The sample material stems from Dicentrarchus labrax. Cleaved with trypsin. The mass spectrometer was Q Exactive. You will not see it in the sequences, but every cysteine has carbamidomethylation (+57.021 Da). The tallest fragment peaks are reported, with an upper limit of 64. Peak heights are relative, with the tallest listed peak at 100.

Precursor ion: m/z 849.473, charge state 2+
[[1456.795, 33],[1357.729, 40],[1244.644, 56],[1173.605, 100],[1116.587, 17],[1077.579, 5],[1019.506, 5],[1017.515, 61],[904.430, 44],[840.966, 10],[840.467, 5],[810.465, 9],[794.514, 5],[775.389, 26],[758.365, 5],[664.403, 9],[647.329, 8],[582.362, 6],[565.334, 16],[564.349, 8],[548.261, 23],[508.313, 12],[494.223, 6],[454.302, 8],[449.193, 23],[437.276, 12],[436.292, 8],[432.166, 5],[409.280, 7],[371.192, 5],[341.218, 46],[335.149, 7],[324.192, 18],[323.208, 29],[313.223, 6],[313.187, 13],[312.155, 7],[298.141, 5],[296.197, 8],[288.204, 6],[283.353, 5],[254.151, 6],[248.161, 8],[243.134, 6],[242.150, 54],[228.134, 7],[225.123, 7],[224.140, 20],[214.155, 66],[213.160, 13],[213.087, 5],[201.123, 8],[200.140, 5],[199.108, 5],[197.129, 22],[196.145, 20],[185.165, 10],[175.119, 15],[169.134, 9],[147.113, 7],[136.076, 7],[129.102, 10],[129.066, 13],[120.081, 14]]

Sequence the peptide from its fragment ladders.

The precursor m/z of 849.473 at charge 2+ translates to a neutral mass of 1696.931 Da.

The y series goes from the C-terminus, and its starting value is water plus a proton (19.018):
y1 175.119: +156.101 = R
y2 335.149: +160.030 = C(+57.02)
y3 449.193: +114.044 = N
y4 548.261: +99.068 = V
y5 647.329: +99.068 = V
y6 775.389: +128.060 = Q
y7 904.430: +129.041 = E
y8 1017.515: +113.085 = L/I
y9 1116.587: +99.072 = V
y10 1173.605: +57.018 = G
y11 1244.644: +71.039 = A
y12 1357.729: +113.085 = L/I
y13 1456.795: +99.066 = V
The whole peptide (MH+) lies 241.14 above the last y ion, matching a gap consistent with L/I + Q

Series: b; read from: N-terminus; start: a proton (1.007):
b2 242.150: +241.143 = a gap consistent with L/I + Q
b3 341.218: +99.068 = V
b4 454.302: +113.084 = L/I
b? 582.362: +128.060 = a gap consistent with Q, or A + G
b? 794.514: +212.152 = a gap consistent with L/I + V

Result: <241.143>VLAGVLEQVVNCR, incomplete where a mass is shown. Mass does not tell L from I, so L stands for either.

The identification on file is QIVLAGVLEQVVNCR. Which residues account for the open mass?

The gap of 241.143 is QI, calculated 241.143.
Its calculated mass is 1696.929 Da, and the precursor gives 1696.931.

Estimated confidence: 99%
Assigned peaks: 175.119 is y1; 335.149 is y2; 449.193 is y3; 548.261 is y4; 647.329 is y5; 775.389 is y6; 904.430 is y7; 1017.515 is y8; 1116.587 is y9; 1173.605 is y10; 1244.644 is y11; 1357.729 is y12; 1456.795 is y13; 242.150 is b2; 341.218 is b3; 454.302 is b4; 582.362 is b6; 794.514 is b8; 432.166 is y3-NH3; 758.365 is y6-NH3; 224.140 is b2-H2O; 225.123 is b2-NH3; 323.208 is b3-H2O; 324.192 is b3-NH3; 436.292 is b4-H2O; 437.276 is b4-NH3; 508.313 is b5-NH3; 564.349 is b6-H2O; 565.334 is b6-NH3; 664.403 is b7-NH3; 214.155 is a2; 313.223 is a3; 840.467 is prec-H2O 2+; 840.966 is prec-NH3 2+; 129.066 is int. AG; 185.165 is int. IV-CO; 200.140 is int. QV-CO; 213.160 is int. IV; 228.134 is int. QV; 243.134 is int. LE; 313.187 is int. VVN; 371.192 is int. LEQ